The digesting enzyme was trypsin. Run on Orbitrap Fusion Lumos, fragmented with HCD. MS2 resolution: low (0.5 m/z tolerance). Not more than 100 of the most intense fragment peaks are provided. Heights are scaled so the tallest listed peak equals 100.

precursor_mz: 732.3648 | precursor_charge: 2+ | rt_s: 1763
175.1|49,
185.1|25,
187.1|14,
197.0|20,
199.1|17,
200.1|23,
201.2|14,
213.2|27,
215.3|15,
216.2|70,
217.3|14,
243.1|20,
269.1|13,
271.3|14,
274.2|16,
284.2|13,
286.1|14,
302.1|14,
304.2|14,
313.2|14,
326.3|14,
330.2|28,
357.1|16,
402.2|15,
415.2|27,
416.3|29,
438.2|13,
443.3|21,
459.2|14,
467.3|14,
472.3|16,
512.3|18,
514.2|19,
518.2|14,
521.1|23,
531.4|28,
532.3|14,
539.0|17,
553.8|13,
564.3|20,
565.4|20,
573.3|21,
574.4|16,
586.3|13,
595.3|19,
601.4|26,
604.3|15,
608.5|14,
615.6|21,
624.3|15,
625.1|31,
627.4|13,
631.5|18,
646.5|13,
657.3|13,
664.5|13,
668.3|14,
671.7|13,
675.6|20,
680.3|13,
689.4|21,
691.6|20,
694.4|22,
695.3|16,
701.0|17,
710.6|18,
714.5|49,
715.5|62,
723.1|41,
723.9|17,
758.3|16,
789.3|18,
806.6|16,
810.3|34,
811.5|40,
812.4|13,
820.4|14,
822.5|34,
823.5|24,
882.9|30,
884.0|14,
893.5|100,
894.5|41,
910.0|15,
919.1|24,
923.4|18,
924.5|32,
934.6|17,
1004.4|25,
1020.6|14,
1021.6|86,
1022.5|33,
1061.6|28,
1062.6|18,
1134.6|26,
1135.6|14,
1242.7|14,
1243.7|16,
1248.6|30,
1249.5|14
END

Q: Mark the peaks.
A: 175.1 -> y1 +R; 416.3 -> y3 +QL; 531.4 -> y4 +D; 694.4 -> y5 +Y; 822.5 -> y6 +Q; 893.5 -> y7 +A; 1021.6 -> y8 +Q; 1134.6 -> y9 +L; 1248.6 -> y10 +N; 625.1 -> y10++; 675.6 -> y11++ +T; 216.2 -> b2 +NT; 330.2 -> b3 +N; 443.3 -> b4 +L; 271.3 -> y2-NH3; 199.1 -> b2-NH3; 313.2 -> b3-NH3; 723.1 -> p-H2O++; 823.5 -> y6 iso1; 894.5 -> y7 iso1; 1022.5 -> y8 iso1; 1135.6 -> y9 iso1; 1249.5 -> y10 iso1

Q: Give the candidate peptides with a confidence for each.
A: NTNLQAQYDQLR
P(correct): 0.99